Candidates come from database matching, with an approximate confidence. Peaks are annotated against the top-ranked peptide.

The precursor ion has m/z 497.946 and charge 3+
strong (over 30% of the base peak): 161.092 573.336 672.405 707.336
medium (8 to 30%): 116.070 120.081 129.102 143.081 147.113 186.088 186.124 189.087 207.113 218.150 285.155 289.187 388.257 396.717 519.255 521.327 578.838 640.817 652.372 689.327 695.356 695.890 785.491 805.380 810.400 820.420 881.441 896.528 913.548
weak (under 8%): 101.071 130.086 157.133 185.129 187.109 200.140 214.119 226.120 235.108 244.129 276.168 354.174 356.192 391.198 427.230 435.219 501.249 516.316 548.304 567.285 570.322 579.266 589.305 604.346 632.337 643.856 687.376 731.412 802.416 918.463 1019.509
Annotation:
ion	m/z
y1 +K	147.113
y2 +A	218.150
y3 +A	289.187
y4 +V	388.257
y5 +Q	516.316
y6 +G	573.336
y7 +V	672.405
y8 +L	785.491
y9 +Q	913.548
y10++ +K	521.327
y11++ +D	578.838
y12++ +F	652.372
y13++ +S	695.890
b2 +TS	189.087
b6	707.336
b6++	354.174
b7 +L	820.420
y1-H2O	129.102
y1-NH3	130.086
y2-H2O	200.140
y9-NH3	896.528
y11-NH3++	570.322
y12-NH3++	643.856
y13-NH3++	687.376
b6-H2O	689.327
b7-H2O	802.416
a2	161.092
int. AA	143.081
int. GQ	186.088
int. SF-CO	207.113
int. SF	235.108
int. DK	244.129
int. VGQ	285.155
int. GQVA	356.192
int. FDK	391.198
int. FDKQ	519.255
immonium Q	101.071
immonium F	120.081
Top hit: TSFDKQLVGQVAAK, 0.99
Modified residues: none
Formula: C66H110N18O21
Explained intensity: 75%
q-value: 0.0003
Cleavage: one end was not made by the enzyme
Order not shown by the fragments: none

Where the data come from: The study's record names Cellulophaga lytica and Pseudosulfitobacter pseudonitzschiae. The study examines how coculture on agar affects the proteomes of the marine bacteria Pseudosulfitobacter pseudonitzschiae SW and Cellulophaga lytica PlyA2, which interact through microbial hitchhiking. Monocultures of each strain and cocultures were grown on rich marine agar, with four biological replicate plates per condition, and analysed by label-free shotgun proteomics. For digestion, trypsin was used. The peptide ions were fragmented by HCD; the mass spectrometer was Orbitrap Exploris 480.